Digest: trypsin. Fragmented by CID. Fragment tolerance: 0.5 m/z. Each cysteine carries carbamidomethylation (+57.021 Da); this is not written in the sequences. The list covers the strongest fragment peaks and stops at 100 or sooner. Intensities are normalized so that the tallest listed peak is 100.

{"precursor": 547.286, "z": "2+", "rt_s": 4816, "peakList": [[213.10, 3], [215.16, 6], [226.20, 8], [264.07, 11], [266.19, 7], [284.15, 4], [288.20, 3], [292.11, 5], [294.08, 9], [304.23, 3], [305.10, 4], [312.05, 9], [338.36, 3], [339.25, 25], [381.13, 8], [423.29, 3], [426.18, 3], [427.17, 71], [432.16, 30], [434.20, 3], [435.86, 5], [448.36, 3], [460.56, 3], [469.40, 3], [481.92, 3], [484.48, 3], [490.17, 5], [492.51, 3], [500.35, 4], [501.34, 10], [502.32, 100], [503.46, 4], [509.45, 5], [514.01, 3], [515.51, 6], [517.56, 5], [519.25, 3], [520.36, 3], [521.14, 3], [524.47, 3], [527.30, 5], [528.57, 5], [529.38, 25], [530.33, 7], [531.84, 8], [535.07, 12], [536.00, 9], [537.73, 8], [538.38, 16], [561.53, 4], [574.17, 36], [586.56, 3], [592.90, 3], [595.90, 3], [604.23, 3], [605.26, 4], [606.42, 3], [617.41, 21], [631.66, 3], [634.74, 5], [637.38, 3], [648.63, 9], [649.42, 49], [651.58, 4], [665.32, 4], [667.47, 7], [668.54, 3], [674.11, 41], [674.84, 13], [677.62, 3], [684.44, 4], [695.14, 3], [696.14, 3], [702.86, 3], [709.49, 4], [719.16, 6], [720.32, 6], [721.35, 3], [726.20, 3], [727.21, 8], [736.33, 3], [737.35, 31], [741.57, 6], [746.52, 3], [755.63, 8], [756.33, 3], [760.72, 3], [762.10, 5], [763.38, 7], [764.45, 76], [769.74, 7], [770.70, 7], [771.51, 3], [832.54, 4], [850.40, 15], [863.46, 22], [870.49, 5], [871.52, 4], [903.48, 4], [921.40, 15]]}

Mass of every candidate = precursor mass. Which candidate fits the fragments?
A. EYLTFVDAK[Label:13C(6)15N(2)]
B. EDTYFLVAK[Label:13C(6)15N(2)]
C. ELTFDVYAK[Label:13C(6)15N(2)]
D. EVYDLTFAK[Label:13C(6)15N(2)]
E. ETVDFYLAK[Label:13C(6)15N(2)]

Answer: E
Matched b and y fragment ions: 2 for A, 3 for B, 3 for C, 4 for D and 8 for E.

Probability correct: 99%
Annotated peaks: 502.32 [y4] | 764.45 [y6] | 427.17 [b4-H2O] | 649.42 [y5] | 574.17 [b5-H2O] | 737.35 [b6-H2O] | 432.16 [y7²⁺] | 339.25 [y3] | 863.46 [y7] | 538.38 [parent-H2O²⁺] | 921.40 [b8-H2O] | 850.40 [b7-H2O] | 312.05 [b3-H2O] | 226.20 [y2] | 503.46 [y4 isotope] | 213.10 [b2-H2O]